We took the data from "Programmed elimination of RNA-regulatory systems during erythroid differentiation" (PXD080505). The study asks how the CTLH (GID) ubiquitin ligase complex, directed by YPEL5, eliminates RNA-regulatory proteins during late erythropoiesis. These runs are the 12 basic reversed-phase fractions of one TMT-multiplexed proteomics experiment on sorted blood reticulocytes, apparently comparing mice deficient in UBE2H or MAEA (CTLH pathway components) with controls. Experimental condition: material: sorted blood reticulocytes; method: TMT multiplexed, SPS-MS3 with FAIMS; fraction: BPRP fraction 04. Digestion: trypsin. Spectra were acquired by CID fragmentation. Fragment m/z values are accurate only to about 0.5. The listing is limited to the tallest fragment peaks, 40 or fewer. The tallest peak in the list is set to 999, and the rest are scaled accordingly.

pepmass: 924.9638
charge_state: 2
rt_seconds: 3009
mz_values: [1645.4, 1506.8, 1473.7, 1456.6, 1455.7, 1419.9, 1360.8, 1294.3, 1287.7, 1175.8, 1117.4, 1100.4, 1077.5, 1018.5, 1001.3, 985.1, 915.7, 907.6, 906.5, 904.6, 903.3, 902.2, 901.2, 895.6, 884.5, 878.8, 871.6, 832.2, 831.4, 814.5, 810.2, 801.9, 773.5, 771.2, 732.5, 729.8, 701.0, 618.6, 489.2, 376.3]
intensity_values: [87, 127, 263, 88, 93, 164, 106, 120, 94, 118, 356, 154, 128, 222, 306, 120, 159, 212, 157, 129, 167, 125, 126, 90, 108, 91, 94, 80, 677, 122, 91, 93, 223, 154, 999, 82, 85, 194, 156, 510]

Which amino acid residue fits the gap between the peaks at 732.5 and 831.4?
The gap equals 98.9 and corresponds to valine (V), which has a residue mass of 99.1.

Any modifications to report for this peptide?
Yes. Modification list: a TMT 6/10/11-plex tag on K14.

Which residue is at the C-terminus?
K (lysine).

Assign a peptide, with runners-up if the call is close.
DNISDENMVVNELK[TMT6plex], probability 0.99

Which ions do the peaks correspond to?
732.5 -> y4; 831.4 -> y5; 376.3 -> y1; 1117.4 -> b10; 1473.7 -> b13; 1018.5 -> b9; 618.6 -> y3; 1419.9 -> y10; 489.2 -> y2; 771.2 -> b7-NH3; 1100.4 -> b10-NH3; 1506.8 -> y11; 814.5 -> y5-NH3; 1175.8 -> y8; 1360.8 -> b12; 1287.7 -> y9-NH3; 1455.7 -> b13-H2O; 1456.6 -> b13-H2O isotope

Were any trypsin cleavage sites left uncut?
No site was missed.

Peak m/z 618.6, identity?
The signal at m/z 618.6 is annotated y3: the last 3 residues (ELK), charge 1+.

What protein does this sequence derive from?
Acetyl-coenzyme A synthetase 2-like, mitochondrial (Acss1, Q99NB1, Mus musculus), residues 593 to 606.

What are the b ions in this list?
b9, b10, b12 and b13.